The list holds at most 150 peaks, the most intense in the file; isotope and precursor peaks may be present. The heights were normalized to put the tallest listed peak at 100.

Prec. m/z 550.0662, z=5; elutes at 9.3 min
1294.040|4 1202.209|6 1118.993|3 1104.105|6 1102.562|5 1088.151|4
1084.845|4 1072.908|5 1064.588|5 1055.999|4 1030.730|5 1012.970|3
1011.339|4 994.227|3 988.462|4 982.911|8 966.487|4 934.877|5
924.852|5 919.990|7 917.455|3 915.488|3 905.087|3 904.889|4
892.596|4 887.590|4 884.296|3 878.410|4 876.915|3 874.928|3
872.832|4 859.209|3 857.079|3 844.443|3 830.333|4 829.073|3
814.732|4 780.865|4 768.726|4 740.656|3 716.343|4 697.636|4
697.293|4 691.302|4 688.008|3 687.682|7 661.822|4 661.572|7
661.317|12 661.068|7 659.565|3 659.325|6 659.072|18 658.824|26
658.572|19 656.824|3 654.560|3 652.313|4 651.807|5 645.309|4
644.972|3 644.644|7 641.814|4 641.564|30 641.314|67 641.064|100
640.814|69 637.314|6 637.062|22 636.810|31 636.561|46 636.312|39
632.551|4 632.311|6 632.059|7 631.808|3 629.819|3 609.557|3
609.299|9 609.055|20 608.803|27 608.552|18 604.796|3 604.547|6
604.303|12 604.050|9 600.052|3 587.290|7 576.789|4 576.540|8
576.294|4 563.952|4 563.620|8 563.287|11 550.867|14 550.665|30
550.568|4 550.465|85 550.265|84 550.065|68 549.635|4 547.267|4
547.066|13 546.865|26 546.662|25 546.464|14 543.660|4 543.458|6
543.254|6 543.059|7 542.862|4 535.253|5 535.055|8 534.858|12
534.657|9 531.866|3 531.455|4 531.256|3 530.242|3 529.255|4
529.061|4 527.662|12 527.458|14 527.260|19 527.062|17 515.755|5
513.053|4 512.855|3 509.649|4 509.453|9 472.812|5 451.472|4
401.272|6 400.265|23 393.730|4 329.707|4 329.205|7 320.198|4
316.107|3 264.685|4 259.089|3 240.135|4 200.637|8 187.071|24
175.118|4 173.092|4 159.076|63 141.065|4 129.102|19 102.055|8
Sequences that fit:
1. DAEENKKEDKEKEEEEEEKPKR [90%]
Matched intensity: 38%
Protein's organism: Homo sapiens
Peaks accounted for: 102.055 imm E, 159.076 a2, 175.118 y1, 187.071 b2, 200.637 y3++, 264.685 y4++, 320.198 y5-H2O++, 329.205 y5++, 329.707 y5++ M+1, 393.730 y6++, 400.265 y3, 401.272 y3 M+1, 512.855 y20^5, 513.053 y20^5 M+1, 527.062 y21^5, 527.260 y21^5 M+1, 527.458 y21^5 M+2, 527.662 y21^5 M+3, 546.464 precursor-H2O^5, 546.662 precursor-NH3^5, 546.865 precursor-NH3^5 M+1, 547.066 precursor-NH3^5 M+2, 547.267 precursor-NH3^5 M+3, 550.065 precursor^5, 550.265 precursor^5 M+1, 550.465 precursor^5 M+2, 550.665 precursor^5 M+3, 563.287 y13+++, 563.620 y13+++ M+1, 563.952 y13+++ M+2, 587.290 y9++, 644.644 y15+++, 644.972 y15+++ M+1, 645.309 y15+++ M+2, 651.807 y10++, 652.313 y10++ M+1, 915.488 y7

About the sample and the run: Organism of origin: Homo sapiens. The peptides result from digestion with trypsin. The fragments were produced by HCD.